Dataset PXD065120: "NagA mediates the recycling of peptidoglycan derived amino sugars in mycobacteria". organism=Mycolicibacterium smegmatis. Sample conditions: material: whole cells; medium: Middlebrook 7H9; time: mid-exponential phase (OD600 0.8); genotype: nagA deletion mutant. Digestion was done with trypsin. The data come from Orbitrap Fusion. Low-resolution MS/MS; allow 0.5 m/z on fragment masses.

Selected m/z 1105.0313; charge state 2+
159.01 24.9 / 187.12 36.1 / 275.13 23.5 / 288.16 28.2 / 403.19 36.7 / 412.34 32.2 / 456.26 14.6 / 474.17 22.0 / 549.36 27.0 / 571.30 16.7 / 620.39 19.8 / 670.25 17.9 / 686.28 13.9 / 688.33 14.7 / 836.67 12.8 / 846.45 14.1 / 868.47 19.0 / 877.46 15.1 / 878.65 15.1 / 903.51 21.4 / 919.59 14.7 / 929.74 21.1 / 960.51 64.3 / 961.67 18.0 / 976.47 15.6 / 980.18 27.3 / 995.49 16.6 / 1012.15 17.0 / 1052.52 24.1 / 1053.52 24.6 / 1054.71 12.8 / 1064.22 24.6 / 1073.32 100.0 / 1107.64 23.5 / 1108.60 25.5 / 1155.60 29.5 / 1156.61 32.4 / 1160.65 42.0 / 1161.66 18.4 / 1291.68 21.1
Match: SVTGEDVDM(+15.99)VSLGGPEAHHKK
Certainty: secure
Alternative assignments: none
Modifications: oxidation on M9; Monoisotopic mass: 2208.0481 Da; Precursor mass error: -0.0 ppm; Observed mass: 2208.048 Da; Order not shown by the fragments: S1-V2, G4-E5, D6-V7, D8-V10, S11-L12, P15-E16
Fragment annotation:
275.13: y2
412.34: y3
549.36: y4
620.39: y5
846.45: y7
903.51: y8
960.51: y9
1160.65: y11
868.47: y16(2+)
1012.15: y19(2+)
187.12: b2
288.16: b3
474.17: b5
688.33: b7
1052.52: y20-H2O(2+)
456.26: b5-H2O
571.30: b6-H2O
670.25: b7-H2O
159.01: a2
1161.66: y11+i